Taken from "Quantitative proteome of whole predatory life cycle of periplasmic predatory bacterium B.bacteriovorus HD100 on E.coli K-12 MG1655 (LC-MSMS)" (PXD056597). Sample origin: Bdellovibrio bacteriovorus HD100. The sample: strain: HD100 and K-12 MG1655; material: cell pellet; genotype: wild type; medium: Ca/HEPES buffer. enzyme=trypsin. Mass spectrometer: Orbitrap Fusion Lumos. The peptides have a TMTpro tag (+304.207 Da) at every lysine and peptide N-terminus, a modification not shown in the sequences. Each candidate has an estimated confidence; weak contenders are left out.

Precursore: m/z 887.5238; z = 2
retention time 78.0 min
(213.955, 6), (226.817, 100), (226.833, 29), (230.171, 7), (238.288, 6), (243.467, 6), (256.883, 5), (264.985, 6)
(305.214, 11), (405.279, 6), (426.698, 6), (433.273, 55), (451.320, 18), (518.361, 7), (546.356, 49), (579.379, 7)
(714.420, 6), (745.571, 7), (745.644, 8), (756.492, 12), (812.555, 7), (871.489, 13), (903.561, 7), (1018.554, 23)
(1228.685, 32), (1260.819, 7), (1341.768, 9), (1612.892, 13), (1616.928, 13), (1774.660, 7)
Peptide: QIPIFEYQK (confident)
Elemental formula: C72[13C]14H134N14[15N]4O21
Calculated monoisotopic mass: 1773.0322 Da
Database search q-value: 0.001
Protein match: Cardiolipin synthetase (Bd2389, Q6MKJ9)
Order taken from the database: P3-I4, E6-Y7
Marked peaks: 305.21 -> cleaved tag, 405.28 -> a1, 433.27 -> b1, 451.32 -> y1, 518.36 -> a2, 546.36 -> b2, 579.38 -> y2, 756.49 -> b4, 871.49 -> y4, 903.56 -> b5, 1018.55 -> y5, 1228.69 -> y7, 1341.77 -> y8